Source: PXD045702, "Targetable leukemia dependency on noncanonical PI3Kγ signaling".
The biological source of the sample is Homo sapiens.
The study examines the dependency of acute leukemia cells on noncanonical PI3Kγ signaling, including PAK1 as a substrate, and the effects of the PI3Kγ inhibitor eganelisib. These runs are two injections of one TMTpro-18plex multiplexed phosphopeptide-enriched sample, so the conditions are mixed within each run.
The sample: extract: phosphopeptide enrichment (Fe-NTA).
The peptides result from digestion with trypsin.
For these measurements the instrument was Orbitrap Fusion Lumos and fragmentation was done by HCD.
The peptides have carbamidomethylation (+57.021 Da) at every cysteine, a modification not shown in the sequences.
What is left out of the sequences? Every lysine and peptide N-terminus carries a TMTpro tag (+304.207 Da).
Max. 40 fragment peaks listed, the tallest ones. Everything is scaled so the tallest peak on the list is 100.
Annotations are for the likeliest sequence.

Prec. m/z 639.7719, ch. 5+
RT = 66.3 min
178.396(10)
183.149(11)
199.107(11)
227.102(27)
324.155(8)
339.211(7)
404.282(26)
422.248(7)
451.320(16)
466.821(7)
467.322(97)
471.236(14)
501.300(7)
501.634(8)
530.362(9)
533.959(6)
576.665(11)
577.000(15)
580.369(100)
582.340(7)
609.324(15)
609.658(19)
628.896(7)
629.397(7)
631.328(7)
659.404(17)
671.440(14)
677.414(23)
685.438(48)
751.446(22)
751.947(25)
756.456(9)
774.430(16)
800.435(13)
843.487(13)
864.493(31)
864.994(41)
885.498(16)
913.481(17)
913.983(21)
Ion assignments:
467.32,b3++
685.44,b7++
864.99,y10-H3PO4++ iso1
864.49,y10-H3PO4++
227.10,internal PE
404.28,b1
751.95,y8-H3PO4++ iso1
677.41,y3
751.45,y8-H3PO4++
913.98,y10++ iso1
609.66,y10+++ iso1
913.48,y10++
659.40,y3-H2O
885.50,internal PEPKE
451.32,y1
609.32,y10+++
471.24,y5++
800.44,y8++
843.49,y5-H3PO4
199.11,internal PE-CO
756.46,internal PKPE
530.36,internal PK
324.16,internal PEP
629.40,b6++ iso1
628.90,b6++
339.21,y3++
422.25,y5-H3PO4++
533.96,y8+++
Suggested sequence: VPKPEPIPEPKEPS(ph)PEK
Est. probability: 98%
Molecular formula: C119[13C]28H241N24[15N]8O42P
Bonds covered: 8 of 16
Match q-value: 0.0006
Protein match: Serine/arginine repetitive matrix protein 1 (SRRM1, Q8IYB3)
Location: 247-263
Organism: Homo sapiens
Order taken from the database: P2-K3, P4-P6, P8-E9, P10-E12, P13-S14, P15-E16